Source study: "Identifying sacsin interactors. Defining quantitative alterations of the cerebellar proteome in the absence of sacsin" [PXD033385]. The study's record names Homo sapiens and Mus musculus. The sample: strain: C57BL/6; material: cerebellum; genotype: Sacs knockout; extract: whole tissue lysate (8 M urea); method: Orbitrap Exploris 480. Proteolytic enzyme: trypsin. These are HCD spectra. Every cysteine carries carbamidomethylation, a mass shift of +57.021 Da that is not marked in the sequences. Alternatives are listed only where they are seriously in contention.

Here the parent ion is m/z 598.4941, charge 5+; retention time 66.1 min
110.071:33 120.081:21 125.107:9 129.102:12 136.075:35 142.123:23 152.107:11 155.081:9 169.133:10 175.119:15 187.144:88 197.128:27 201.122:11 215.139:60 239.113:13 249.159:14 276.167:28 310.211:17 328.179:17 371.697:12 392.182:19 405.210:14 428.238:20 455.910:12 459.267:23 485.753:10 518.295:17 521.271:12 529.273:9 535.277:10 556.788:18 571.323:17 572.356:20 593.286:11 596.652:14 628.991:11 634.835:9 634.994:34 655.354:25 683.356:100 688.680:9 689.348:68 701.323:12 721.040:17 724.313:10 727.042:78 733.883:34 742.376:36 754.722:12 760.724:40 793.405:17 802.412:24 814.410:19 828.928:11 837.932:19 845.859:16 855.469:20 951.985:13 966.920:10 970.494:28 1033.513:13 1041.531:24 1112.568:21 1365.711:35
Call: RVTNDARENEM[+15.9949]DENLEQVSGIIGNLR
Certainty: 0.90
PTMs: oxidation on M11; Formula: C120H202N40O47S; Calculated mass: 2987.4367 Da; Intensity explained: 9%; From protein: Synaptosomal-associated protein 25 (SNAP25, P60880); Residues: 136-161; Taxon: Homo sapiens; Measured neutral mass: 2987.434 Da; Order not fixed by the main ion series: R1-E10, E13-N14, L15-E16, Q17-I21, G23-L25
Annotated peaks: 175.119 is y1 | 459.267 is y4 | 572.356 is y5 | 828.928 is y15²⁺ | 593.286 is b10²⁺ | 724.313 is b12²⁺ | 845.859 is b14²⁺ | 966.920 is b16²⁺ | 120.081 is b2-NH3²⁺
Probable co-eluting peptide: LTLYDIAHTPGVAADLSHIETR/4 at m/z 599.06, with 215.139 is b2 | 276.167 is y2 | 405.210 is y3 | 518.295 is y4 | 655.354 is y5 | 855.469 is y7 | 970.494 is y8 | 1041.531 is y9 | 1112.568 is y10 | 1365.711 is y13